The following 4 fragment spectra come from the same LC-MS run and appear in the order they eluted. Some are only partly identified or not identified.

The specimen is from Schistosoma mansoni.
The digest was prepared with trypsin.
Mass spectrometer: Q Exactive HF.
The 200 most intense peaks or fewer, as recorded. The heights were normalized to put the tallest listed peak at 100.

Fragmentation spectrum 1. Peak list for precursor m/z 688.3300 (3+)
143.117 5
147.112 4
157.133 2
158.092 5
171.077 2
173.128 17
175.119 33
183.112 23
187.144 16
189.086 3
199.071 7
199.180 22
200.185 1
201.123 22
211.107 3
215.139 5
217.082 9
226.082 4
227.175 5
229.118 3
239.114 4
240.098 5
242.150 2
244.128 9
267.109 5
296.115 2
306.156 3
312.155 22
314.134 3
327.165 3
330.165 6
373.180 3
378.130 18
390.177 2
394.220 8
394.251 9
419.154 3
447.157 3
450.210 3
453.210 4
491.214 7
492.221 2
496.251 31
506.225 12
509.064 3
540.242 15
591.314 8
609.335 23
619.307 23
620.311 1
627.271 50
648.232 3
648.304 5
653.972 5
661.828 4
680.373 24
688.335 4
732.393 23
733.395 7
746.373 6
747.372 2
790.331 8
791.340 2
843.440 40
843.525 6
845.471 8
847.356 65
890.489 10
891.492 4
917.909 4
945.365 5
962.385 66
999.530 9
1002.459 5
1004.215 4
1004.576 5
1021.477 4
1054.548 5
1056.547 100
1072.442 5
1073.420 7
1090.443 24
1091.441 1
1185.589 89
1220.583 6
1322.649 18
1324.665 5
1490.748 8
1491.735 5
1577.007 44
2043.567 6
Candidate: IIKDDFLQQN(deam)GYSSYDR (prob. 90%)
From protein: H(+)-transporting two-sector ATPase (A0A3Q0KP48)
Protein's organism: Schistosoma mansoni
Peak identities: {"158.092": "y1-NH3", "175.119": "y1", "199.180": "a2", "200.185": "a2 isotope", "227.175": "b2", "378.130": "DDF internal", "453.210": "y3", "491.214": "DDFL internal", "492.221": "DDFL internal isotope", "506.225": "KDDF internal", "540.242": "y4", "627.271": "y5", "732.393": "b6", "733.395": "b6 isotope", "790.331": "y6", "791.340": "y6 isotope", "845.471": "b7", "847.356": "y7", "945.365": "y8-NH3", "962.385": "y8", "1072.442": "y9-H2O", "1073.420": "y9-NH3", "1090.443": "y9", "1091.441": "y9 isotope"}

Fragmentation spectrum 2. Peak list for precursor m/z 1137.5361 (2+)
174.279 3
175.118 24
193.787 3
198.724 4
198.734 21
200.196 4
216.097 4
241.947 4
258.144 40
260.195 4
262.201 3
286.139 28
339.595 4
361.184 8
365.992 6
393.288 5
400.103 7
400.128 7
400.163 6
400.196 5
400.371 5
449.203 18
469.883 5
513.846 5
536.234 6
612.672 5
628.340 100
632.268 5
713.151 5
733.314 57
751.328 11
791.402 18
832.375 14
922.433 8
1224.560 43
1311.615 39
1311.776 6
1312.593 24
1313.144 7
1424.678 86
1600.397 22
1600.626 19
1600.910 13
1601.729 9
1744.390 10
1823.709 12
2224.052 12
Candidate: (cam)-DLYSNTVLSGGSTMYPGIADR (prob. 75%)
Peak identities: {"175.118": "y1", "216.097": "NT internal", "258.144": "a2", "286.139": "b2", "361.184": "y3", "449.203": "b3", "536.234": "b4", "628.340": "y6", "632.268": "b5-H2O", "733.314": "b6-H2O", "751.328": "b6", "791.402": "y7", "832.375": "b7-H2O", "922.433": "y8", "1224.560": "y12", "1424.678": "y14"}

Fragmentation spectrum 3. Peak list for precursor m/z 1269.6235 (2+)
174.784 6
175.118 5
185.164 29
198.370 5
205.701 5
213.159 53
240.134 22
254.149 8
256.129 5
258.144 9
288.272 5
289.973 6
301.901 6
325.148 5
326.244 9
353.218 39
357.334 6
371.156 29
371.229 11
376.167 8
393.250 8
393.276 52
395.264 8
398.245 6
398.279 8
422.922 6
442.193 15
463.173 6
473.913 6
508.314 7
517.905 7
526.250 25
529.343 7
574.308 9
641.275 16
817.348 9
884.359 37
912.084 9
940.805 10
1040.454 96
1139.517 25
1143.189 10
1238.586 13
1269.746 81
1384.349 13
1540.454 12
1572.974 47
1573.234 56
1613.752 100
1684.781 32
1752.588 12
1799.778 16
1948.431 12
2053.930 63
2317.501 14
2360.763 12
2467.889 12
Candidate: VIISAPSADAPMFVVGVNEN(deam)SYEK (prob. 90%)
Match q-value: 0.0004
Peak identities: {"185.164": "a2", "213.159": "b2", "256.129": "SAP internal", "258.144": "y2-H2O", "326.244": "b3", "371.156": "PSAD internal", "376.167": "PMF internal", "395.264": "b4-H2O", "442.193": "PSADA internal", "526.250": "y4", "574.308": "PMFVV internal", "641.275": "y5", "884.359": "y7", "1040.454": "y9", "1139.517": "y10", "1238.586": "y11", "1613.752": "y14", "1684.781": "y15"}

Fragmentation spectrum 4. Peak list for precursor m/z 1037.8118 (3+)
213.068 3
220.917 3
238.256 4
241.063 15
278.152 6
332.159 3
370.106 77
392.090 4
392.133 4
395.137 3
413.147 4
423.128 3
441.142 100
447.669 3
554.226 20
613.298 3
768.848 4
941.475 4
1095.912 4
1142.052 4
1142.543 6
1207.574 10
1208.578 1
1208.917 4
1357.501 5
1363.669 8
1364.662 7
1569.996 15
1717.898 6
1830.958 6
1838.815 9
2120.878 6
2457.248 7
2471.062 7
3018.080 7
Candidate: C(pyrocam)PEALFQPSFLGMESAGVHETTFNSIMK (prob. 40%)
Peak identities: {"213.068": "a2", "241.063": "b2", "278.152": "y2", "332.159": "PSF internal", "370.106": "b3", "413.147": "a4", "423.128": "b4-H2O", "441.142": "b4", "554.226": "b5", "941.475": "y8", "1207.574": "y10", "1208.578": "y10 isotope", "1363.669": "y12", "1364.662": "y12 isotope"}